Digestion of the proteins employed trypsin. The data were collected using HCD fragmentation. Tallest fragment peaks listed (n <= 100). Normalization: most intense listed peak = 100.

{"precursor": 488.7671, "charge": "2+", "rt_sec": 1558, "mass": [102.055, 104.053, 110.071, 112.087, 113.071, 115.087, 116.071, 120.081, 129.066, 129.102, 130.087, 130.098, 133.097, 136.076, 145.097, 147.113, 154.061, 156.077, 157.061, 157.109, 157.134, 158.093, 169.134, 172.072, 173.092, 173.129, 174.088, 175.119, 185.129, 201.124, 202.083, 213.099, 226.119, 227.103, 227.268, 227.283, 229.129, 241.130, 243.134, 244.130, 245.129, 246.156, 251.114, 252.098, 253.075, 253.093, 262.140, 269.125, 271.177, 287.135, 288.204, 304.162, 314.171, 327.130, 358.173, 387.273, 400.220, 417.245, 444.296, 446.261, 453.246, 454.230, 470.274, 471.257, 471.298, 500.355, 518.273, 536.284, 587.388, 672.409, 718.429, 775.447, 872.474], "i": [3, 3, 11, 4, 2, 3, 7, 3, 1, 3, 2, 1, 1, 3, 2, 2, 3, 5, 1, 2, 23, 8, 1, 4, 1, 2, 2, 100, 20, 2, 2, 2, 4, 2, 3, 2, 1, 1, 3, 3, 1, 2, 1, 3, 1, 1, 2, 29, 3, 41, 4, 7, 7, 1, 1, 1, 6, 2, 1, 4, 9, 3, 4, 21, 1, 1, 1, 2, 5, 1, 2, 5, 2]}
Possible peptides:
1. NSGMSLIVR [probable, 95%]
Modifications: none
Chemical formula: C40H73N13O13S
Monoisotopic mass: 975.5172 Da
Share of listed intensity explained: 32%
Bonds covered: 6 of 8
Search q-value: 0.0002
Measured neutral mass: 975.520 Da
Termini: one end was not made by the enzyme
Fragment assignments: 175.119 y1, 387.273 y3, 500.355 y4, 587.388 y5, 718.429 y6, 775.447 y7, 202.083 b2, 157.109 y1-18, 158.093 y1-17, 174.088 a2, 104.053 imm(M), 112.087 imm(R-17)